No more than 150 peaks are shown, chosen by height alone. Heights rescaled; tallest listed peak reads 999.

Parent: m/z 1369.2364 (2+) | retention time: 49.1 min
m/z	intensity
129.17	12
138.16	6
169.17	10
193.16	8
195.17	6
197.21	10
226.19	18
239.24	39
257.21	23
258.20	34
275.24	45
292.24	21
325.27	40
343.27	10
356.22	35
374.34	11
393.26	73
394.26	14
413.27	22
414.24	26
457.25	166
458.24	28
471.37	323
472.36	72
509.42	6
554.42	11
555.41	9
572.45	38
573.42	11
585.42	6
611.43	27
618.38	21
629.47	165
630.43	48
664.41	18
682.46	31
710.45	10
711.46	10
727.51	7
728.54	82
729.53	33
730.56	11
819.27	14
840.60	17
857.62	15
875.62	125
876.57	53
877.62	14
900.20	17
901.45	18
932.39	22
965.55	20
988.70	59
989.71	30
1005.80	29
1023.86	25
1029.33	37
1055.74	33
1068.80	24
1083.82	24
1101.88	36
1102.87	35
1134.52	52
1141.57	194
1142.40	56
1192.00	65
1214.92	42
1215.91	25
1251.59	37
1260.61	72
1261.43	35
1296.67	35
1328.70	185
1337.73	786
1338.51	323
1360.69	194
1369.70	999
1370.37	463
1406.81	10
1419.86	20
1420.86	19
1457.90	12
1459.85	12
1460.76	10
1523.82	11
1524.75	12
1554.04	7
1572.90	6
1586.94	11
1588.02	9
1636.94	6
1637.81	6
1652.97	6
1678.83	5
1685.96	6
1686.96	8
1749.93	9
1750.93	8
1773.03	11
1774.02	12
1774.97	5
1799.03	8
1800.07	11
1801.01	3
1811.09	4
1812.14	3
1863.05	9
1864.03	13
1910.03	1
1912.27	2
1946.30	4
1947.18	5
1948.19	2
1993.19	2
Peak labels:
m/z 275.24: y2 +QK
m/z 374.34: y3 +V
m/z 471.37: y4 +P
m/z 572.45: y5 +T
m/z 629.47: y6 +G
m/z 728.54: y7 +V
m/z 875.62: y8 +F
m/z 988.70: y9 +I
m/z 1101.88: y10 +I
m/z 1214.92: y11 +I
m/z 1141.57: y21(2+)
m/z 1192.00: y22(2+) +T
m/z 1260.61: y23(2+) +H
m/z 356.22: b3 +AM[+15.9949]H
m/z 457.25: b4 +T
m/z 682.46: b6 +PK
m/z 965.55: b9 +PSV
m/z 1523.82: b14
m/z 1636.94: b15 +I
m/z 1863.05: b17 +II
m/z 257.21: y2-18
m/z 258.20: y2-17
m/z 611.43: y6-18
m/z 664.41: b6-18
m/z 458.24: b4 isotope
m/z 472.36: y4 isotope
m/z 573.42: y5 isotope
m/z 630.43: y6 isotope
m/z 876.57: y8 isotope
m/z 989.71: y9 isotope
m/z 1215.91: y11 isotope
m/z 1524.75: b14 isotope
m/z 1637.81: b15 isotope
m/z 1864.03: b17 isotope
Best match: AM[+15.9949]HTPKPSVGEEKDIIIFVGTPVQK (99%)
PTMs: oxidation on M2 | Calculated monoisotopic mass: 2736.4520 Da | Precursor error: +2.3 ppm | Explained intensity: 32% | Backbone bonds with an ion: 15 of 24 | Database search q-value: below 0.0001 | Residues the ladder does not order: A1-M2, P5-K6, P7-V9, G10-D14, Q24-K25

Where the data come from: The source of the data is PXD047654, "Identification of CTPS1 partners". Species sampled: Homo sapiens. Experimental condition: strain: HEK293T; material: cells; extract: GFP-Trap immunoprecipitate, on-bead tryptic digest. Digested with trypsin. Spectra from Orbitrap Fusion, fragmentation method HCD. Fragment masses are of low resolution, good to about 0.5 m/z.